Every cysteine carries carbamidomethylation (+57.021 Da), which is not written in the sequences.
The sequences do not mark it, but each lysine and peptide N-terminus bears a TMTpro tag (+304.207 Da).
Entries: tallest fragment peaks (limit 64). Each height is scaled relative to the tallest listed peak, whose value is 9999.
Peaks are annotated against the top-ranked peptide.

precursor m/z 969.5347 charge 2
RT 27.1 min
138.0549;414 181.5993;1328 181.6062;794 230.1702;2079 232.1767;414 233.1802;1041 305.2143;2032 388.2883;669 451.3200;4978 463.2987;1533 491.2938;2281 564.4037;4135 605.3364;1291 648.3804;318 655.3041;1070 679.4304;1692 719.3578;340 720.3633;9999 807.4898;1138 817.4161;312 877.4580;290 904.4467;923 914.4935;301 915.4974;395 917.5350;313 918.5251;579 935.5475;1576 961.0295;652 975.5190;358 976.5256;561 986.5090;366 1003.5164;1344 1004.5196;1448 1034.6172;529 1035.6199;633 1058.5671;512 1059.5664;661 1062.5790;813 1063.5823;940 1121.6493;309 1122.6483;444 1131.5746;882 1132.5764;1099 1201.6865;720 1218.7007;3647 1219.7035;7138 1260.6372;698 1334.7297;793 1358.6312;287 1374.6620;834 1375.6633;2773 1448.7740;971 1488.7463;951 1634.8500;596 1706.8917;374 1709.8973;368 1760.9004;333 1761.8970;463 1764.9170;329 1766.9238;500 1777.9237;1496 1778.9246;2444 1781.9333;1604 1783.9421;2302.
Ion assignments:
m/z 451.3200: y1 +K
m/z 564.4037: y2 +I
m/z 679.4304: y3 +D
m/z 807.4898: y4 +Q
m/z 935.5475: y5 +Q
m/z 1034.6172: y6 +V
m/z 1121.6493: y7 +S
m/z 1218.7007: y8 +P
m/z 491.2938: b1 +W
m/z 605.3364: b2 +N
m/z 720.3633: b3 +D
m/z 817.4161: b4 +P
m/z 904.4467: b5 +S
m/z 1003.5164: b6 +V
m/z 1131.5746: b7 +Q
m/z 1374.6620: b9 +QD
m/z 917.5350: y5-H2O
m/z 918.5251: y5-NH3
m/z 463.2987: a1
m/z 975.5190: a6
m/z 655.3041: PSVQQD internal
m/z 305.2143: cleaved tag
m/z 1004.5196: b6 13C
m/z 1035.6199: y6 13C
m/z 1132.5764: b7 13C
Candidate: WNDPSVQQDIK (prob. 99%)
Formula: C74[13C]14H138N18[15N]4O26 | Cleavages seen: 10 of 10 | Measured neutral mass: 1937.055 Da | Stretches of unproven order: none

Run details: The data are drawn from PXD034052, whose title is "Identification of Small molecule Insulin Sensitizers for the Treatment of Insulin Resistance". The sample comes from Mus musculus. Reduction, alkylation, SP3 cleanup, trypsin/Lys-C digestion, TMTpro-16plex labelling, pooling, basic pH reverse-phase fractionation (24 fractions, 12 analysed), stage-tip desalting, LC-MS/MS on Orbitrap Eclipse. Recorded for this sample: multiplex: pooled TMTpro-16plex channels of mixed experimental conditions. The protease here was trypsin. Instrument: Orbitrap Eclipse; fragmentation: HCD.